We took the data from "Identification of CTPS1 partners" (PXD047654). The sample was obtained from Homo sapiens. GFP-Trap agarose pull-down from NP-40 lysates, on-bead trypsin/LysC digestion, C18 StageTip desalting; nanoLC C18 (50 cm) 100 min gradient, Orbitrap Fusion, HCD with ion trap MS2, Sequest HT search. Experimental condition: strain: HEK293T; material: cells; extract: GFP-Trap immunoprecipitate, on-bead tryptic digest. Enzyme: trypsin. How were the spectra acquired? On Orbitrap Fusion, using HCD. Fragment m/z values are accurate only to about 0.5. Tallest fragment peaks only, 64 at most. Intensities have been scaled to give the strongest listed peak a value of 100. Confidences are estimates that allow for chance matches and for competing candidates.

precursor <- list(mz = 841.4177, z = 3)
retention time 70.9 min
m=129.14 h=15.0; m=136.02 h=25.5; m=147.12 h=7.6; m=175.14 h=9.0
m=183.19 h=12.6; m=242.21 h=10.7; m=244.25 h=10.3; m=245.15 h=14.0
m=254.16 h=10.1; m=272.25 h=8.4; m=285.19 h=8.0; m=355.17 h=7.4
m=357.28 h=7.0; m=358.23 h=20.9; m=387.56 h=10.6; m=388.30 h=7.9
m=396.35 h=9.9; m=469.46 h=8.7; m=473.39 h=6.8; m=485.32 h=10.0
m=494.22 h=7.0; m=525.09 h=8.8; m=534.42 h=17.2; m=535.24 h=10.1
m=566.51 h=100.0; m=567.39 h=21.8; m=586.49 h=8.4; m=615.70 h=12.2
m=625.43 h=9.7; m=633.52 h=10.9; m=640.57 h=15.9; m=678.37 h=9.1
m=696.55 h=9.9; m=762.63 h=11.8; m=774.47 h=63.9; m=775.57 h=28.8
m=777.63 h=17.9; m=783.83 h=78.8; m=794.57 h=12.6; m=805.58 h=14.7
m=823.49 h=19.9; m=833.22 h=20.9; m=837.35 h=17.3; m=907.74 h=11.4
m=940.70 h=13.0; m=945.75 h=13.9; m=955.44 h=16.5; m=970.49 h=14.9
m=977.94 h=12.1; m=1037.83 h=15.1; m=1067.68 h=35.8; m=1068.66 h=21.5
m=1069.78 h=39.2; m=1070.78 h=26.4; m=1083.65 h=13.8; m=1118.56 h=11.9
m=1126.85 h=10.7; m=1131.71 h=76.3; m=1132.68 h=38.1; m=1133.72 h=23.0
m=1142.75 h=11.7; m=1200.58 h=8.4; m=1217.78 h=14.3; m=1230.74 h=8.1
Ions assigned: 774.47: y_7, 1131.71: y_10, 566.51: y_10^2+, 1230.74: y_11, 805.58: y_14^2+, 1069.78: y_19^2+, 783.83: y_21^3+, 272.25: b_3, 696.55: b_13^2+, 254.16: b_3-H2O, 147.12: a_2, 244.25: a_3, 357.28: a_4, 175.14: y_1 or b_2, 136.02: Y immonium, 775.57: y_7 13C, 1132.68: y_10 13C
First choice: SSPLGQNDNSEYVPM(ox)LPGKFLGR (fairly high, 90%)
Mods: oxidation on M15
Chemical formula: C110H172N30O36S
Protein: Insulin receptor substrate 4 (IRS4, O14654)
Protein positions: 817-839
Order not fixed by the main ion series: G5-N9, S10-Y12, P14-L16, P17-R23